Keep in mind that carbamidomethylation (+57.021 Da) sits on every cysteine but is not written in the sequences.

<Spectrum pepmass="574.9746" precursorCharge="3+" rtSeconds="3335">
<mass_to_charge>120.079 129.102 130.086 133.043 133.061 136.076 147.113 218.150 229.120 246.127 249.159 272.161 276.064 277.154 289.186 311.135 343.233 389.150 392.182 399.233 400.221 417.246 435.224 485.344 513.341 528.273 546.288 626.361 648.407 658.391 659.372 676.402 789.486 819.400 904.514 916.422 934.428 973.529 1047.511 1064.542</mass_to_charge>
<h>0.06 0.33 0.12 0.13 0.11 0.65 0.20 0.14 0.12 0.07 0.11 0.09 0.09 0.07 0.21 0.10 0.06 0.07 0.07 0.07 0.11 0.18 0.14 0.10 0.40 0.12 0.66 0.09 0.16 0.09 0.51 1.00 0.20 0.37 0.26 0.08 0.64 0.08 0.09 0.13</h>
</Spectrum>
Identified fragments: 147.113 -> y1 +K; 218.150 -> y2 +A; 289.186 -> y3 +A; 417.246 -> y4 +Q; 546.288 -> y5 +E; 659.372 -> y6 +L; 819.400 -> y7 +C; 934.428 -> y8 +D; 1047.511 -> y9 +L; 343.233 -> b3 +KLT; 513.341 -> b5 +GL; 676.402 -> b6 +Y; 789.486 -> b7 +L; 904.514 -> b8 +D; 1064.542 -> b9 +C; 129.102 -> y1-H2O; 130.086 -> y1-NH3; 272.161 -> y3-NH3; 399.233 -> y4-H2O; 400.221 -> y4-NH3; 528.273 -> y5-H2O; 916.422 -> y8-H2O; 658.391 -> b6-H2O; 485.344 -> a5; 648.407 -> a6; 229.120 -> int(LD); 249.159 -> int(LY-CO); 276.064 -> int(DC); 277.154 -> int(LY); 389.150 -> int(LDC); 392.182 -> int(YLD); 435.224 -> int(TGLY); 133.043 -> imm. C(cam); 136.076 -> imm. Y
What it could be:
1) KLTGLYLDCLEQAAK	confident
Mods: only the fixed ones | Mass error: -0.1 ppm | Share of listed intensity explained: 94% | Backbone bonds with an ion: 11 of 14 | Protein's organism: Sordaria macrospora | Stretches of unproven order: K1-T3, G4-L5

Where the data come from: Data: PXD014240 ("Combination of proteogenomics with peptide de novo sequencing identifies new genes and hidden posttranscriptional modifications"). Sample organism: Sordaria macrospora. Sample conditions: strain: R19027 (wild type); genotype: wild type; genome: PRJNA391581; material: mycelium; time: 7 days; medium: BMM liquid medium; method: trypsin digestion, pH 8. The enzyme used for digestion was trypsin.